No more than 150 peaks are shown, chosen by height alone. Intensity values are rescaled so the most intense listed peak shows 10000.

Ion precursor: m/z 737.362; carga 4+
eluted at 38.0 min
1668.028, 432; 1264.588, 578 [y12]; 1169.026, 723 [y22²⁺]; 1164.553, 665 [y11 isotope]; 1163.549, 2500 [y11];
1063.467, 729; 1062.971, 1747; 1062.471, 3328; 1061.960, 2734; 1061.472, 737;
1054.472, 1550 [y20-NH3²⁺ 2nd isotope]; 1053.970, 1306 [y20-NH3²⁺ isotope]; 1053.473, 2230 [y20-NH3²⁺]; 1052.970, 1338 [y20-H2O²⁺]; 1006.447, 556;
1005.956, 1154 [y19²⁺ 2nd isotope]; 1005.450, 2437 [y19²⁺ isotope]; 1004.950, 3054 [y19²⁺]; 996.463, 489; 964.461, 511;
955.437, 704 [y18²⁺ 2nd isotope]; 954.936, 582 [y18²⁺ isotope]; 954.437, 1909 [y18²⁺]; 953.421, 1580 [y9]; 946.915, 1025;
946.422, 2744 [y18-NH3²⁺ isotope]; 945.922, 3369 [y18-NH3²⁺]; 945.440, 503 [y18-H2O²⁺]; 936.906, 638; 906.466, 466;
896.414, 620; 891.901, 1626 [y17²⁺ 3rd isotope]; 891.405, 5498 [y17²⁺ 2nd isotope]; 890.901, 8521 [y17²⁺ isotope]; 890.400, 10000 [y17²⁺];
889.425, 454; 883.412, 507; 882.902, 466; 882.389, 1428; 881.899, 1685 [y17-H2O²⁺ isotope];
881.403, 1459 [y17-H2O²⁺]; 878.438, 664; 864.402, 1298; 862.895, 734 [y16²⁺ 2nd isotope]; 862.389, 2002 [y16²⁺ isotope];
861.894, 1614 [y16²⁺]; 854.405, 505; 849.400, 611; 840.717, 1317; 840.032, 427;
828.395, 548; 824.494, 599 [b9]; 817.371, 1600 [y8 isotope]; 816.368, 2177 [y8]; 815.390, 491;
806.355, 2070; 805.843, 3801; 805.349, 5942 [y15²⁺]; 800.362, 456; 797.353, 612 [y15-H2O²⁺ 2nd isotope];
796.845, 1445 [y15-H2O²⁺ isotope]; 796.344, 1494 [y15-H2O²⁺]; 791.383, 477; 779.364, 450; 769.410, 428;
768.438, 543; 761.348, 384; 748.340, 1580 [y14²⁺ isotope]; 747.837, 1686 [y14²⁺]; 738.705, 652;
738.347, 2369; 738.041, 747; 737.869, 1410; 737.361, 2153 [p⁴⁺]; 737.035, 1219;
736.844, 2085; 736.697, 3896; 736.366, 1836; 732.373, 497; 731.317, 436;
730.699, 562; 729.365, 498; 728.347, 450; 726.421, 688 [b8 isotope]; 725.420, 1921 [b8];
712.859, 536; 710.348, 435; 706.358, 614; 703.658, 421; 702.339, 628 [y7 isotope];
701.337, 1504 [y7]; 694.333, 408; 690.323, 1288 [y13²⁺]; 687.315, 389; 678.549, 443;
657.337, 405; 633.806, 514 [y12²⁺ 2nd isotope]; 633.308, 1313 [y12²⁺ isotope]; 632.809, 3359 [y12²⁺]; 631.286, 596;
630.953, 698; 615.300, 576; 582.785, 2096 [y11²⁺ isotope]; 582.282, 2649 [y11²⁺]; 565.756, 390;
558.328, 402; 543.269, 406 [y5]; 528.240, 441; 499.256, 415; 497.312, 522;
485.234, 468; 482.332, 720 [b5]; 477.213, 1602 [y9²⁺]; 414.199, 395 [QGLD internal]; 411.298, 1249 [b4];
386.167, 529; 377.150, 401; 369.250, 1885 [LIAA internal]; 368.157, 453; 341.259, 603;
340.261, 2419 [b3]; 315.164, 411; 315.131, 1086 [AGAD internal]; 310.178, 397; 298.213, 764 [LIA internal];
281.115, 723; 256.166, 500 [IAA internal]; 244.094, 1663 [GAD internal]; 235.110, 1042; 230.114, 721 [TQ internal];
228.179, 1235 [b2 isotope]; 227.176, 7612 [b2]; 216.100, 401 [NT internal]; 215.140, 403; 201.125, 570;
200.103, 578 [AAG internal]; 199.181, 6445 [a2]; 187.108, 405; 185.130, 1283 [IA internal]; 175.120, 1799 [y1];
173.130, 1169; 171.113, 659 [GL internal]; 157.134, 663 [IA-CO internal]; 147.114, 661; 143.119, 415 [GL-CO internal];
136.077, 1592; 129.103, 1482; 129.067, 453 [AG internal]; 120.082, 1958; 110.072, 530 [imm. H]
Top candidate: ILIAAGADVNTQGLDDDTPLHDSASSGHR (prob. 0.99)
Mods: none
Calculated mass: 2945.4115 Da
From protein: Ankyrin repeat domain-containing protein 12 (ANKRD12, Q6UB98)
Protein's organism: Homo sapiens
Stretches of unproven order: G6-A7, P19-L20, S23-A24, S25-H28

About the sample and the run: Species sampled: Homo sapiens. Digestion was done with trypsin. The fragmentation method was HCD.